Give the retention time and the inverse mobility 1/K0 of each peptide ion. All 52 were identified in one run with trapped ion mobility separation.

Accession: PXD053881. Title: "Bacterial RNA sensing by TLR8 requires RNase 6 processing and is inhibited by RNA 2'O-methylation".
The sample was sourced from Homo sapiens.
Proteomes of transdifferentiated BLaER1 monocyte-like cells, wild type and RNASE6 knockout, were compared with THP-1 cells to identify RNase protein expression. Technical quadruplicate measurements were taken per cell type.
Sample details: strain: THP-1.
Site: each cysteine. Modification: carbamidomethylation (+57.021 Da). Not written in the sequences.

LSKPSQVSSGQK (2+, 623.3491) RT 6.5 min; 1/K0 = 0.918
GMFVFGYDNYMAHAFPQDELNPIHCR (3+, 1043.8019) RT 83.6 min; 1/K0 = 1.113
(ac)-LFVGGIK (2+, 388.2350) RT 78.2 min; 1/K0 = 0.738
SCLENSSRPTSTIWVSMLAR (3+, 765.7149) RT 71.8 min; 1/K0 = 0.907
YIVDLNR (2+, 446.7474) RT 36.5 min; 1/K0 = 0.788
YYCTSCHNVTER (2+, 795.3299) RT 9.2 min; 1/K0 = 1.047
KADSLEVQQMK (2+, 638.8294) RT 13.8 min; 1/K0 = 0.932
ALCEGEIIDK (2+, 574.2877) RT 30.4 min; 1/K0 = 0.881
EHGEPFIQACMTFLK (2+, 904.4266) RT 71.5 min; 1/K0 = 1.106
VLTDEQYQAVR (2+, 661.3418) RT 27.2 min; 1/K0 = 0.943
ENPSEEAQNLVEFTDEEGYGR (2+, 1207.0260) RT 73.9 min; 1/K0 = 1.219
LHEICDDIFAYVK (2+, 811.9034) RT 72.1 min; 1/K0 = 1.091
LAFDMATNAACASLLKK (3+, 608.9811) RT 67.5 min; 1/K0 = 0.888
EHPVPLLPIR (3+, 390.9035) RT 48.6 min; 1/K0 = 0.741
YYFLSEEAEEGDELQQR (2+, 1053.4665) RT 65.9 min; 1/K0 = 1.182
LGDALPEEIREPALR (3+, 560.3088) RT 57.2 min; 1/K0 = 0.816
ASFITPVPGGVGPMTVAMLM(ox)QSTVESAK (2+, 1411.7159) RT 92.5 min; 1/K0 = 1.459
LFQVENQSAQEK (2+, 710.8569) RT 24.9 min; 1/K0 = 0.968
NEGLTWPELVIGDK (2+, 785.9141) RT 81.7 min; 1/K0 = 1.016
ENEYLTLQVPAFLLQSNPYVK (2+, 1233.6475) RT 91.4 min; 1/K0 = 1.322
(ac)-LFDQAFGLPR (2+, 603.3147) RT 88.2 min; 1/K0 = 0.888
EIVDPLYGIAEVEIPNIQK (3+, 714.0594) RT 88.3 min; 1/K0 = 0.986
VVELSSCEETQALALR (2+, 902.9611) RT 60.7 min; 1/K0 = 1.082
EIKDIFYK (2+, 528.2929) RT 36.6 min; 1/K0 = 0.865
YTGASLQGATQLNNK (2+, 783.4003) RT 30.9 min; 1/K0 = 1.011
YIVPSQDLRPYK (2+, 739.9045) RT 41.8 min; 1/K0 = 1.033
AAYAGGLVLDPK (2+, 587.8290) RT 47.3 min; 1/K0 = 0.946
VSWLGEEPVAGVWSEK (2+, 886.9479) RT 77.9 min; 1/K0 = 1.096
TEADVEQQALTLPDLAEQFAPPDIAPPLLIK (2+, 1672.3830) RT 95.1 min; 1/K0 = 1.509
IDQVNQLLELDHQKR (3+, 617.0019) RT 50.1 min; 1/K0 = 0.861
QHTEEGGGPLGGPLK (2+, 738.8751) RT 18.5 min; 1/K0 = 0.991
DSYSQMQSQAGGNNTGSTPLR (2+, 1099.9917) RT 33.9 min; 1/K0 = 1.161
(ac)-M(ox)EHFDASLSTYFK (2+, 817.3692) RT 73.1 min; 1/K0 = 1.053
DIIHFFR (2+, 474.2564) RT 63.5 min; 1/K0 = 0.817
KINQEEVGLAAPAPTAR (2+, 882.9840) RT 30.8 min; 1/K0 = 1.112
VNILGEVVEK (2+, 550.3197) RT 56.9 min; 1/K0 = 0.863
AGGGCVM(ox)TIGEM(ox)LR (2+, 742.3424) RT 11.6 min; 1/K0 = 0.992
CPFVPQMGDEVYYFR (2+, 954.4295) RT 79.0 min; 1/K0 = 1.180
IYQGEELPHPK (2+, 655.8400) RT 22.1 min; 1/K0 = 0.968
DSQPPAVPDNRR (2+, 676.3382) RT 9.4 min; 1/K0 = 0.917
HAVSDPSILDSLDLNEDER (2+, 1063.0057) RT 69.6 min; 1/K0 = 1.171
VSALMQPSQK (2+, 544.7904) RT 16.6 min; 1/K0 = 0.853
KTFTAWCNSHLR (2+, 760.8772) RT 22.5 min; 1/K0 = 1.003
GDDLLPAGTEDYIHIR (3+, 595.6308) RT 69.0 min; 1/K0 = 0.869
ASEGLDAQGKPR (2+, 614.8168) RT 6.7 min; 1/K0 = 0.962
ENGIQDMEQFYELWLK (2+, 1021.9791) RT 93.4 min; 1/K0 = 1.168
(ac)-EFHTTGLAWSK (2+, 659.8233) RT 54.3 min; 1/K0 = 0.947
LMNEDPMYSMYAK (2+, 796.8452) RT 57.2 min; 1/K0 = 1.039
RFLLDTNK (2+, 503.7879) RT 22.7 min; 1/K0 = 0.839
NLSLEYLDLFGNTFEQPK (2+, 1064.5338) RT 90.1 min; 1/K0 = 1.209
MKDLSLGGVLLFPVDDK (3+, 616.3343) RT 83.8 min; 1/K0 = 0.832
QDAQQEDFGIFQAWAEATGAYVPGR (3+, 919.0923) RT 92.8 min; 1/K0 = 0.959